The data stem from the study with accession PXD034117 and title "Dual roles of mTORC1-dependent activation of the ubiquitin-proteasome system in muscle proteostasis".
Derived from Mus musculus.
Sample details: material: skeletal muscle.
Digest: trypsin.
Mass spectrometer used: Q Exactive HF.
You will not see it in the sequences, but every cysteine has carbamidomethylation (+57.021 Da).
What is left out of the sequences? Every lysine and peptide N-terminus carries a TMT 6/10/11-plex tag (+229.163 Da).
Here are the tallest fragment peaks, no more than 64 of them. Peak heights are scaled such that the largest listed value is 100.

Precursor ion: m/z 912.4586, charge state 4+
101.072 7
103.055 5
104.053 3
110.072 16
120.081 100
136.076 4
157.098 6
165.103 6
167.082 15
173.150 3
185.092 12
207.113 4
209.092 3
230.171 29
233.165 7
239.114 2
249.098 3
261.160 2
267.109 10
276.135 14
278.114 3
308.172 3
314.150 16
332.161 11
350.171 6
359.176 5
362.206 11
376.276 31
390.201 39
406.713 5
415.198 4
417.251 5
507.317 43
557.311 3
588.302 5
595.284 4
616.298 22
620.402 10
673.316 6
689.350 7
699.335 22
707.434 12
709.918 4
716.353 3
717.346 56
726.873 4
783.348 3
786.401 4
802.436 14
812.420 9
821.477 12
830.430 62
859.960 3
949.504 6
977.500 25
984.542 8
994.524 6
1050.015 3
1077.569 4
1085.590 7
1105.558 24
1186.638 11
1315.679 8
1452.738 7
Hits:
  CPETLFQPSFIGMESAGIHETTYNSIMK, probability 0.99
Chemical formula: C156[13C]8H254N36[15N]2O49S3
Monoisotopic mass: 3645.7923 Da
Explained intensity: 90%
Precursor neutral mass: 3645.805 Da
Labelled peaks:
m/z 101.072: imm(Q)
m/z 104.053: imm(M)
m/z 110.072: imm(H)
m/z 120.081: imm(F)
m/z 136.076: imm(Y)
m/z 157.098: int PS-CO
m/z 167.082: int PS-H2O
m/z 185.092: int PS
m/z 230.171: intact tag
m/z 233.165: int LF-CO
m/z 239.114: int HE-CO
m/z 249.098: int HE-H2O
m/z 261.160: int LF
m/z 267.109: int HE
m/z 276.135: int FQ
m/z 278.114: int YN
m/z 308.172: int GIH
m/z 314.150: int PSF-H2O
m/z 332.161: int PSF
m/z 362.206: a1+
m/z 376.276: y1+
m/z 390.201: b1+
m/z 507.317: y2+
m/z 588.302: a3+
m/z 616.298: b3+
m/z 620.402: y3+
m/z 689.350: a4+
m/z 699.335: b4-H2O+
m/z 707.434: y4+
m/z 717.346: b4+
m/z 726.873: y10++
m/z 802.436: a5+
m/z 812.420: b5-H2O+
m/z 821.477: y5+
m/z 830.430: b5+
m/z 949.504: a6+
m/z 977.500: b6+
m/z 984.542: y6+
m/z 1077.569: a7+
m/z 1085.590: y7+
m/z 1105.558: b7+
m/z 1186.638: y8+
m/z 1315.679: y9+
m/z 1452.738: y10+